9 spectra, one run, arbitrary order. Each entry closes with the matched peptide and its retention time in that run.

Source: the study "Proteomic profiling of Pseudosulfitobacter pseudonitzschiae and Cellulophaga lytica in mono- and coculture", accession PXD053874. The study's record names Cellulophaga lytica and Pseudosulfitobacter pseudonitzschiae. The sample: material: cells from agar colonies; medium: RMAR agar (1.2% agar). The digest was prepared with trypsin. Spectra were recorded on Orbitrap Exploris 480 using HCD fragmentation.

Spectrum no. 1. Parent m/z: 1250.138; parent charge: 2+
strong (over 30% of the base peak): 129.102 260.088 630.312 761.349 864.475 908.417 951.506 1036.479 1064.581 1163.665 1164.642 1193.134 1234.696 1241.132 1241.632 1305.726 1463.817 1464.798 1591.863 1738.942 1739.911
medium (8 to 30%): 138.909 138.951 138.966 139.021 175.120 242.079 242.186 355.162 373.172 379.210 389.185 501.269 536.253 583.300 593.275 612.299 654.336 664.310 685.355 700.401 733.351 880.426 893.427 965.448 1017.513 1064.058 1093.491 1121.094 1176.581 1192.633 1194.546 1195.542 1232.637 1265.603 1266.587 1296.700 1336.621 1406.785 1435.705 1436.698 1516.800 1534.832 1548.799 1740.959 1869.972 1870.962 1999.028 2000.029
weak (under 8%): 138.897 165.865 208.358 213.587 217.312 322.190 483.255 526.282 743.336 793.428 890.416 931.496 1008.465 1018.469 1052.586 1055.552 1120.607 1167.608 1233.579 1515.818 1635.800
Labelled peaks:
175.120: y1 +R
322.190: y2 +F
379.210: y3 +G
526.282: y4 +F
583.300: y5 +G
654.336: y6 +A
864.475: y8 +PI
951.506: y9 +S
1064.581: y10 +I
1163.665: y11 +V
1234.696: y12 +A
1305.726: y13 +A
1406.785: y14 +T
1463.817: y15 +G
1534.832: y16 +A
1591.863: y17 +G
1738.942: y18 +F
1869.972: y19 +M
1999.028: y20 +E
1064.058: y21^2 +K
1120.607: y22^2 +L
1192.633: y24^2 +GS
260.088: b3 +DGS
373.172: b4 +L
501.269: b5 +K
630.312: b6 +E
761.349: b7 +M
908.417: b8 +F
965.448: b9 +G
1036.479: b10 +A
1093.491: b11 +G
1194.546: b12 +T
1265.603: b13 +A
1336.621: b14 +A
1435.705: b15 +V
1548.799: b16 +I
1635.800: b17 +S
1516.800: y16-18
1055.552: y21-17^2
242.079: b3-18
355.162: b4-18
483.255: b5-18
612.299: b6-18
743.336: b7-18
890.416: b8-18
1018.469: b10-18
880.426: a8
1241.132: precursor-18^2
1241.632: precursor-17^2
242.186: internal LK
389.185: internal KEM
536.253: internal KEMF
1193.134: y24^2 isotope
1195.542: b12 isotope
1436.698: b15 isotope
1870.962: y19 isotope
2000.029: y20 isotope
Match: DGSLKEMFGAGTAAVISPIAGFGFR
ID confidence: 99%
Lower-ranked matches: n/a
RT (min): 48.5

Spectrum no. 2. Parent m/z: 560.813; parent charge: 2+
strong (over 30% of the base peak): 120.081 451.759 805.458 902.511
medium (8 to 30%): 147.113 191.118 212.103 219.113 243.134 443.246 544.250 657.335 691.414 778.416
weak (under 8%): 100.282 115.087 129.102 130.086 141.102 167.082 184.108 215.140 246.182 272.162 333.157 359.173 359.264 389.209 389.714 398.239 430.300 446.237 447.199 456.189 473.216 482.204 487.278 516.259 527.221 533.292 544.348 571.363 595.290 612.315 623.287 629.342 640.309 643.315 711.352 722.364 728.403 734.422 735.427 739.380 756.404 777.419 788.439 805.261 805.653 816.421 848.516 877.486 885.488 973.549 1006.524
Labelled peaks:
147.113: y1 +K
246.182: y2 +V
359.264: y3 +L
430.300: y4 +A
544.348: y5 +N
691.414: y6 +F
805.458: y7 +N
902.511: y8 +P
451.759: y8^2
973.549: y9 +A
487.278: y9^2
219.113: b2 +FA
129.102: y1-18
130.086: y1-17
885.488: y8-17
443.246: y8-17^2
191.118: a2
184.108: internal PN-28
212.103: internal PN
333.157: internal FNA
359.173: internal PNF
398.239: internal NALV
446.237: internal FNAL
447.199: internal NFNA
473.216: internal PNFN
544.250: internal PNFNA
657.335: internal PNFNAL
120.081: imm. F
Match: FAPNFNALVK
ID confidence: 99%
Lower-ranked matches: n/a
RT (min): 32.2

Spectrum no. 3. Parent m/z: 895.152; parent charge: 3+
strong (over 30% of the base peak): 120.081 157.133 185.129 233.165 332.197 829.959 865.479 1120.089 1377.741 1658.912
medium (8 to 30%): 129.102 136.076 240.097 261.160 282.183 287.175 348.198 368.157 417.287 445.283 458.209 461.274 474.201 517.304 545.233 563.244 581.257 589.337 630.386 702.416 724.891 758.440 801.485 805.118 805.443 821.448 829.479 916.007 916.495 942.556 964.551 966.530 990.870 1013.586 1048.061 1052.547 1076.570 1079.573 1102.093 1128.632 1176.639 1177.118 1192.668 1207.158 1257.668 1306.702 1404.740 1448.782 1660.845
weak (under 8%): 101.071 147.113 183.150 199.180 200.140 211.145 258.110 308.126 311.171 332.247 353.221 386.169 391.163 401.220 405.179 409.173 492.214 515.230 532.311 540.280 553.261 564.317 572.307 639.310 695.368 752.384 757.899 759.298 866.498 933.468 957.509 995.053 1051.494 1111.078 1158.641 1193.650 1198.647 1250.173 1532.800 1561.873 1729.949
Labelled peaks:
147.113: y1 +K
461.274: y4 +GKE
702.416: y6 +LQ
801.485: y7 +V
964.551: y8 +Y
1079.573: y9 +D
1192.668: y10 +L
1448.782: y13 +AAN
724.891: y13^2
1561.873: y14 +L
1658.912: y15 +P
829.959: y15^2
1729.949: y16 +A
865.479: y16^2
916.007: y17^2 +T
966.530: y18^2 +T
1048.061: y19^2 +Y
1076.570: y20^2 +G
1120.089: y21^2 +S
1176.639: y22^2 +I
1250.173: y23^2 +F
185.129: b2 +AI
332.197: b3 +F
445.283: b4 +I
532.311: b5 +S
589.337: b6 +G
1306.702: b13
1377.741: b14 +A
129.102: y1-18
572.307: y5-17
821.448: y15-17^2
957.509: y18-18^2
1111.078: y21-18^2
157.133: a2
417.287: a4
183.150: internal PL-28
211.145: internal PL
233.165: internal IF-28
261.160: internal IF
282.183: internal APL
308.126: internal SGY
353.221: internal APLA
409.173: internal SGYT
101.071: imm. Q
120.081: imm. F
136.076: imm. Y
Match: AIFISGYTTAPLAANLDYVLQGKEK
ID confidence: 99%
Lower-ranked matches: n/a
Likely co-fragmented peptide: EQQFEDALAQLGELAK (2+, m/z 895.46): b2 258.110, b3 386.169, y6 630.386, y7 758.440, y8 829.479, y11 1128.632, y12 1257.668, y13 1404.740, y14 1532.800
RT (min): 44.7

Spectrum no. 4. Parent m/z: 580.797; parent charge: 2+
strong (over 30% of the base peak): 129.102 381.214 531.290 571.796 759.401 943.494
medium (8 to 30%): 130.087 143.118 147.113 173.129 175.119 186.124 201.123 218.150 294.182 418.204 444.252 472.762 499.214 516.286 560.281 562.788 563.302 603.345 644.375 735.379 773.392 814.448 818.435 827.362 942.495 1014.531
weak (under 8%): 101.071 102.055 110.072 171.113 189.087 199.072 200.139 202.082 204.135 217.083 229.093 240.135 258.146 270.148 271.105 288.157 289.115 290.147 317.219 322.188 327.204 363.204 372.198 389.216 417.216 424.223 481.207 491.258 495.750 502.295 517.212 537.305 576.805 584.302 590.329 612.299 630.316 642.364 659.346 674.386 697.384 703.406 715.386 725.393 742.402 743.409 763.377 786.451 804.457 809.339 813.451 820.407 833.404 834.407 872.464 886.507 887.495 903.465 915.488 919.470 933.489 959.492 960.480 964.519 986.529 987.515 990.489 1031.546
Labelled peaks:
175.119: y1 +R
290.147: y2 +D
418.204: y3 +Q
531.290: y4 +I
644.375: y5 +I
759.401: y6 +D
887.495: y7 +K
444.252: y7^2
472.762: y8^2 +G
1031.546: y9 +S
217.083: b2 +ES
630.316: b6
372.198: b7^2 +I
1014.531: y9-17
199.072: b2-18
499.214: b5-18
612.299: b6-18
725.393: b7-18
102.055: a1
189.087: a2
571.796: precursor-18^2
101.071: imm. Q
Match: ESGKDIIQDR
ID confidence: 90%
Lower-ranked matches: n/a
RT (min): 12.0

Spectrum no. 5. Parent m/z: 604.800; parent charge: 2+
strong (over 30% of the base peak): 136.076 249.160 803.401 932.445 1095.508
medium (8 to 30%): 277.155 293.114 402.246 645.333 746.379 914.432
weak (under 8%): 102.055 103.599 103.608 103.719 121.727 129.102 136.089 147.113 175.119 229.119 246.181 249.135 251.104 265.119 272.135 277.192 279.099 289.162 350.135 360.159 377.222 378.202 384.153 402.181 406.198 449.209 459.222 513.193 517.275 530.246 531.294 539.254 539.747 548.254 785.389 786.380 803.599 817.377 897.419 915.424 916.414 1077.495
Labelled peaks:
175.119: y1 +R
289.162: y2 +N
402.246: y3 +I
531.294: y4 +E
645.333: y5 +N
746.379: y6 +T
803.401: y7 +G
932.445: y8 +E
1095.508: y9 +Y
548.254: y9^2
277.155: b2 +IY
406.198: b3 +E
272.135: y2-17
785.389: y7-18
786.380: y7-17
914.432: y8-18
915.424: y8-17
1077.495: y9-18
539.254: y9-18^2
539.747: y9-17^2
249.160: a2
378.202: a3
265.119: internal YE-28
293.114: internal YE
350.135: internal YEG
102.055: imm. E
136.076: imm. Y
Match: IYEGTNEINR
ID confidence: 99%
Lower-ranked matches: n/a
RT (min): 15.2

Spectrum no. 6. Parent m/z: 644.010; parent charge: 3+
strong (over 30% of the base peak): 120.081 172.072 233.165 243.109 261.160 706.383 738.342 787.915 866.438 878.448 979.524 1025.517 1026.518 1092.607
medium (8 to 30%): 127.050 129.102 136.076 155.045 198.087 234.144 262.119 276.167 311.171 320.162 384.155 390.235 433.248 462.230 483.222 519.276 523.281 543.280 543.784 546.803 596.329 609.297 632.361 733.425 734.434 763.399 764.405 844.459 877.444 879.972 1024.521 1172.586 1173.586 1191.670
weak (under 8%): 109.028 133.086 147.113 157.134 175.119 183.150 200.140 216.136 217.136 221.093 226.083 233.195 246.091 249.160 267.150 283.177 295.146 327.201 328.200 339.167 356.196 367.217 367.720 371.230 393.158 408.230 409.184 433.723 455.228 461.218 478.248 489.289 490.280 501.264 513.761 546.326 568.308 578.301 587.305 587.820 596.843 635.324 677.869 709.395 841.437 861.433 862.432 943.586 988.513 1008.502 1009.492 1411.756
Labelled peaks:
175.119: y1 +R
276.167: y2 +T
462.230: y4 +GE
609.297: y5 +F
738.342: y6 +E
866.438: y7 +K
433.723: y7^2
979.524: y8 +L
1092.607: y9 +I
546.803: y9^2
1191.670: y10 +V
677.869: y11^2 +Y
1411.756: y12 +G
706.383: y12^2
787.915: y13^2 +Y
844.459: y14^2 +L
879.972: y15^2 +A
172.072: b2 +GN
243.109: b3 +A
356.196: b4 +L
596.843: b11^2
763.399: b14^2 +EFG
878.448: b16^2 +ET
587.820: y10-17^2
155.045: b2-17
226.083: b3-17
339.167: b4-17
328.200: a4
221.093: internal YG
320.162: internal GYV
371.230: internal LKE
384.155: internal YGY
433.248: internal GYVI
483.222: internal YGYV
120.081: imm. F
136.076: imm. Y
Match: GNALYGYVILKEFGETR
ID confidence: 99%
Lower-ranked matches: n/a
RT (min): 41.2

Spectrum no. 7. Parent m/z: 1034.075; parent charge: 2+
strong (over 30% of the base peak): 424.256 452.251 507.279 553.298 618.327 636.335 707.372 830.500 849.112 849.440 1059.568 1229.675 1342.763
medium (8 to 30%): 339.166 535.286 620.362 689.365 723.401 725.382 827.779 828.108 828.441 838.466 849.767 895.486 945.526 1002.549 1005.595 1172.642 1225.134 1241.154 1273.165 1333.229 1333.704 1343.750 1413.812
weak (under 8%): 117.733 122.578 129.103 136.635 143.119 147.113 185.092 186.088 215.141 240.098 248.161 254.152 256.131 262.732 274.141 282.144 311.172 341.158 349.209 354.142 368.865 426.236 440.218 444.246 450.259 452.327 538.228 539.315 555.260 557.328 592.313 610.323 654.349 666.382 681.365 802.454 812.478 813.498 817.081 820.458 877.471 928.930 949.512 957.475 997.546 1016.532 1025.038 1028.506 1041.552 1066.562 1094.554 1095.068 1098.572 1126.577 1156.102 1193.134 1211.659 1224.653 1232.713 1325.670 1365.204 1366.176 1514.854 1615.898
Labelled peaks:
147.113: y1 +K
248.161: y2 +T
349.209: y3 +T
450.259: y4 +T
507.279: y5 +G
620.362: y6 +I
830.500: y8 +PI
945.526: y9 +D
1002.549: y10 +G
1059.568: y11 +G
1172.642: y12 +I
1229.675: y13 +G
1342.763: y14 +I
1413.812: y15 +A
1514.854: y16 +T
1615.898: y17 +T
282.144: b3 +[-17.0265]-QGL
339.166: b4 +G
452.251: b5 +I
553.298: b6 +T
654.349: b7 +T
725.382: b8 +A
838.466: b9 +I
895.486: b10 +G
129.103: y1-18
1041.552: y11-18
1211.659: y13-18
535.286: b6-18
636.335: b7-18
707.372: b8-18
820.458: b9-18
877.471: b10-18
254.152: a3
311.172: a4
424.256: a5
215.141: internal IT
256.131: internal TTA-18
274.141: internal TTA
Match: [-17.0265]-QGLGITTAIGIGGDPIIGTTTK
ID confidence: 99%
Lower-ranked matches: n/a
RT (min): 45.5

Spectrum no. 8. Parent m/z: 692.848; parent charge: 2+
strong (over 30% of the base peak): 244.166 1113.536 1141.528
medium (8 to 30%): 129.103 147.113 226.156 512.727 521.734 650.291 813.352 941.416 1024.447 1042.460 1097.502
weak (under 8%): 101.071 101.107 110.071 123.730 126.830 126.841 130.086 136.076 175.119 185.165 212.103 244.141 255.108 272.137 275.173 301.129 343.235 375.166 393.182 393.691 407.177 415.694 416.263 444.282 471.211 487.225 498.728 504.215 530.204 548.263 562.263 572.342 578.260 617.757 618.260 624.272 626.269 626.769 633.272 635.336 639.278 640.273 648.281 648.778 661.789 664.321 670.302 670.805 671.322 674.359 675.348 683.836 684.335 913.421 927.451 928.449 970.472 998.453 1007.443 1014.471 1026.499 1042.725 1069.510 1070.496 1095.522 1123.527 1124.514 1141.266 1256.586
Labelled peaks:
147.113: y1 +K
244.166: y2 +P
343.235: y3 +V
444.282: y4 +T
572.342: y5 +Q
635.336: y10^2
272.137: b2 +DR
487.225: b4 +TN
650.291: b5 +Y
813.352: b6 +Y
407.177: b6^2
941.416: b7 +Q
471.211: b7^2
1042.460: b8 +T
521.734: b8^2
1141.528: b9 +V
129.103: y1-18
130.086: y1-17
226.156: y2-18
255.108: b2-17
633.272: b5-17
1024.447: b8-18
512.727: b8-18^2
1123.527: b9-18
1124.514: b9-17
562.263: b9-18^2
244.141: a2
913.421: a7
1014.471: a8
1113.536: a9
683.836: precursor-18^2
684.335: precursor-17^2
101.071: imm. Q
101.107: imm. K
136.076: imm. Y
Match: DRTNYYQTVPK
ID confidence: 99%
Lower-ranked matches: n/a
RT (min): 15.5

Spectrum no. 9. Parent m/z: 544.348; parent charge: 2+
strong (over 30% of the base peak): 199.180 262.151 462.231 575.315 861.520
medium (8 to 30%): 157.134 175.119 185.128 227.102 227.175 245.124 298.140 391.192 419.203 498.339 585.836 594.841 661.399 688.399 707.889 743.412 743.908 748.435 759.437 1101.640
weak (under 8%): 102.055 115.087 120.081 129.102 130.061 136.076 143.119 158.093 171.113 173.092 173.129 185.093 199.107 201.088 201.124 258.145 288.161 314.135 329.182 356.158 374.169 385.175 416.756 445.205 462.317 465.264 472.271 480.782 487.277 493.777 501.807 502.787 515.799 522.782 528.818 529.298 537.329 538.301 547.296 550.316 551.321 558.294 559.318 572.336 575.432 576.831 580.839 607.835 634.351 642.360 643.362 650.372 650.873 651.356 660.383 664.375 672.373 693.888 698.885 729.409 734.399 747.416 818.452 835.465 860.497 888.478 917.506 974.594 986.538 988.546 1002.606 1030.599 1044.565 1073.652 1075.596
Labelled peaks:
175.119: y1 +R
498.339: y4 +PII
661.399: y5 +Y
748.435: y6 +S
861.520: y7 +L
974.594: y8 +I
227.175: b2 +II
158.093: y1-17
199.180: a2
136.076: imm. Y
Match: IILSYPIIR
ID confidence: 99%
Lower-ranked matches: n/a
Likely co-fragmented peptide: RFDKISIGLASPEAILAESR (4+, m/z 544.06): y2 262.151, y3 391.192, b3 419.203, y4 462.231, b4 547.296, y5 575.315, b5 660.383, y6 688.399, b6 747.416, y7 759.437, b7 860.497, y8 888.478, b9 1030.599, b10 1101.640
RT (min): 35.7